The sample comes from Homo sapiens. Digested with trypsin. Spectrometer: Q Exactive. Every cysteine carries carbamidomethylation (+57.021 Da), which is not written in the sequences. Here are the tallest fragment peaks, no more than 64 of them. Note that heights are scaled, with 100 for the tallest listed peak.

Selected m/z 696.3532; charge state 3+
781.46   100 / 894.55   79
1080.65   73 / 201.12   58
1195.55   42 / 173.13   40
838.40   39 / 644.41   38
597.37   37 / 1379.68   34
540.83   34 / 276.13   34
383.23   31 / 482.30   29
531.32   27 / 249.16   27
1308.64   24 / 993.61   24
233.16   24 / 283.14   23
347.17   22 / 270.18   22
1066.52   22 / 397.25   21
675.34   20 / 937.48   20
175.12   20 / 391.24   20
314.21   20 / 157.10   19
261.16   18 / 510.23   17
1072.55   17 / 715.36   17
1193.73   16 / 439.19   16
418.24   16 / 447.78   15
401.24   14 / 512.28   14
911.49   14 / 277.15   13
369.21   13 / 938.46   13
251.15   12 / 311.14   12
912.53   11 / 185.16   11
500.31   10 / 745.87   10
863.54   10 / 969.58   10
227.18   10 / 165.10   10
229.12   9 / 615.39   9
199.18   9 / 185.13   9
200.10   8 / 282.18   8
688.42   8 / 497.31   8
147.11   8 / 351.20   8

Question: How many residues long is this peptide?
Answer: The peptide is 17 residues long.

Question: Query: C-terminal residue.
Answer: K, lysine.

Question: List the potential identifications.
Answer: GVIYFQAIEEVYYDHLK [confident]

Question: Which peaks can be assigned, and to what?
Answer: 147.11: y1 | 157.10: b2 | 270.18: b3 | 347.17: FQA internal | 397.25: y3 | 439.19: YFQ internal | 510.23: YFQA internal | 512.28: y4 | 675.34: y5 | 838.40: y6 | 937.48: y7 | 1066.52: y8 | 1195.55: y9 | 1308.64: y10 | 1379.68: y11

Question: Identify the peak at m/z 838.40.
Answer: At m/z 838.40 the ion is y6, which denotes the last 6 residues (YYDHLK), charge 1+.

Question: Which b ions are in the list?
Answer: b2 and b3.